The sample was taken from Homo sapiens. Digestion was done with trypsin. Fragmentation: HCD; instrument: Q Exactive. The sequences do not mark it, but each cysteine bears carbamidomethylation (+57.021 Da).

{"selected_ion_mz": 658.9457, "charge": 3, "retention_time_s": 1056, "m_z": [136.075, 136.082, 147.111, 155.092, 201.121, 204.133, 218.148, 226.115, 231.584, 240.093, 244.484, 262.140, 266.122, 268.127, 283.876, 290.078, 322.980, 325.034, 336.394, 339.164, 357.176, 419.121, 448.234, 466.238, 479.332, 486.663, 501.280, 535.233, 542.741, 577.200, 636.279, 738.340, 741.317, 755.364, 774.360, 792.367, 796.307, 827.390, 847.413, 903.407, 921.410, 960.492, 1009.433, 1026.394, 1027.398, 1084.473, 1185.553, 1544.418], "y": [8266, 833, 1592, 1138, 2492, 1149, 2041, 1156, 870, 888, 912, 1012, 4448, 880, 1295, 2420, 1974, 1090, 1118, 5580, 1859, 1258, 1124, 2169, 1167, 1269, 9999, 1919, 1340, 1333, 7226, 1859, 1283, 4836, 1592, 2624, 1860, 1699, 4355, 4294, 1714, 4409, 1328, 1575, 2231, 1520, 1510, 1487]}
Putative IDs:
* GVCEETSGAYEK(+27.99)TDTDGK	0.40
* something else	0.60
Marked peaks: immonium Y = 136.08 | y1 = 147.11 | y2 = 204.13 | internal-CEE = 419.12 | y5 = 535.23 | y9++ = 542.74 | y6 = 636.28 | y7-H2O = 774.36 | y7 = 792.37 | y8-H2O = 903.41 | y8 = 921.41 | y9 = 1084.47